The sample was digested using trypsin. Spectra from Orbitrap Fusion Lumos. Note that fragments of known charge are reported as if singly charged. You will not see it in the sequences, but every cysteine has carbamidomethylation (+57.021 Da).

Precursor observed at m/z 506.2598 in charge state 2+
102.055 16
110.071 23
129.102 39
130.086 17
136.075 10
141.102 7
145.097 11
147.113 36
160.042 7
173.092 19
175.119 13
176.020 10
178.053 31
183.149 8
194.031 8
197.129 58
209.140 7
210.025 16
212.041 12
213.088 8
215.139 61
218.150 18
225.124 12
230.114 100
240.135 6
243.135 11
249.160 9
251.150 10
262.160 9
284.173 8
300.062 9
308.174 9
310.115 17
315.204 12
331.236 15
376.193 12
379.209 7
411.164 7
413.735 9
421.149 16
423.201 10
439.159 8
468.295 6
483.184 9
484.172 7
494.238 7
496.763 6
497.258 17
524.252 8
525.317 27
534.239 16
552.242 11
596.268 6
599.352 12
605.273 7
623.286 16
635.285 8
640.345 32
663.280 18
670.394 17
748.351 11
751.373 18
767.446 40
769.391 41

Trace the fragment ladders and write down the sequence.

The precursor at m/z 506.2598 with charge 2+ has a neutral mass of 1010.505 Da.

We read the y series from the C-terminus, starting from water plus a proton (19.018):
y1 147.113: +128.095 = K
y2 218.150: +71.037 = A
y3 331.236: +113.086 = L/I
y4 468.295: +137.059 = H
y5 525.317: +57.022 = G
y6 640.345: +115.028 = D
y7 769.391: +129.046 = E
MH+ minus the last y ion: 242.12 = tentatively E + L/I, or K + N, or N + Q, order unknown

Result: [242.12]EDGHLAK, incomplete where a mass is shown. Any L could be I.

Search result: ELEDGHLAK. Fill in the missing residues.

Gap 242.12 -> EL (242.127)
Whole peptide: calculated 1010.503 Da, measured 1010.505.

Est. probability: 99%
Peaks accounted for: 102.055 is a(1) | 110.071 is immonium H | 129.102 is y(1)-H2O | 130.086 is y(1)-NH3 | 147.113 is y(1) | 215.139 is a(2) | 218.150 is y(2) | 225.124 is b(2)-H2O | 243.135 is b(2) | 308.174 is int. GHL | 310.115 is int. DGH | 331.236 is y(3) | 376.193 is y(7)-H2O²⁺ | 379.209 is int. GHLA | 423.201 is int. DGHL | 439.159 is int. EDGH | 468.295 is y(4) | 497.258 is parent-H2O²⁺ | 525.317 is y(5) | 640.345 is y(6) | 663.280 is b(6)-H2O | 751.373 is y(7)-H2O | 769.391 is y(7)